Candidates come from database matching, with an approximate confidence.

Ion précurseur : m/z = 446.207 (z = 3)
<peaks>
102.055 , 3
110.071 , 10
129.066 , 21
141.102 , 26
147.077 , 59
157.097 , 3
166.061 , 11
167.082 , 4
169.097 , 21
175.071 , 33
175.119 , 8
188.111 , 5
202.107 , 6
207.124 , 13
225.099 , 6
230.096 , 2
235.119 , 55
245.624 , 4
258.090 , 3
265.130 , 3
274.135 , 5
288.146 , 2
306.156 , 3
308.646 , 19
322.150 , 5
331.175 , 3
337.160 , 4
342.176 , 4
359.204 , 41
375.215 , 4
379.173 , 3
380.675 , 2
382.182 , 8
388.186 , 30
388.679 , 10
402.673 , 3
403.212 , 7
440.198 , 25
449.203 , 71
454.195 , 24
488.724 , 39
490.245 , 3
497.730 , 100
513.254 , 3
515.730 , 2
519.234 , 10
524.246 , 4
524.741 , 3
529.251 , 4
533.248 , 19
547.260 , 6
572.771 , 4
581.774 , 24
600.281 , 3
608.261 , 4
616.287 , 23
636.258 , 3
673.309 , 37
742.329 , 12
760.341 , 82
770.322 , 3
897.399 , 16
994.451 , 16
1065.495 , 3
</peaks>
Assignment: SSPAPHSGPC[Carbamidomethyl]PSR 99%
Modified residues: carbamidomethylation on C10
Formula: C54H85N19O19S
Theoretical neutral mass: 1335.5990 Da
Share of listed intensity explained: 83%
Bonds covered: 10 of 12
Measured neutral mass: 1335.599 Da
Residues the ladder does not order: P11-S12
Peak identities: 497.730 is y9++, 760.341 is y7, 449.203 is y8++, 147.077 is a2, 235.119 is internal PH, 359.204 is y3, 488.724 is y9-H2O++, 673.309 is y6, 175.071 is b2, 388.186 is y11+++, 141.102 is internal PA-CO, 581.774 is y11++, 616.287 is y5, 169.097 is internal PA, 533.248 is y10++, 308.646 is y5++, 897.399 is y8, 994.451 is y9, 207.124 is internal PH-CO, 742.329 is y7-H2O, 519.234 is y4, 110.071 is imm H, 175.119 is y1, 547.260 is internal PAPHSG, 225.099 is internal HS, 322.150 is internal PHS, 524.246 is y10-H2O++, 337.160 is y6++, 342.176 is y3-NH3, 572.771 is y11-H2O++, 306.156 is internal APH, 490.245 is internal PAPHS, 258.090 is internal PC[Carbamidomethyl], 1065.495 is y10, 636.258 is internal PHSGPC[Carbamidomethyl], 379.173 is internal PHSG, 380.675 is y7++, 230.096 is internal PC[Carbamidomethyl]-CO

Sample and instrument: The sample: run type: standard. Acquired with HCD fragmentation. No biological sample was used; the peptides were synthesised.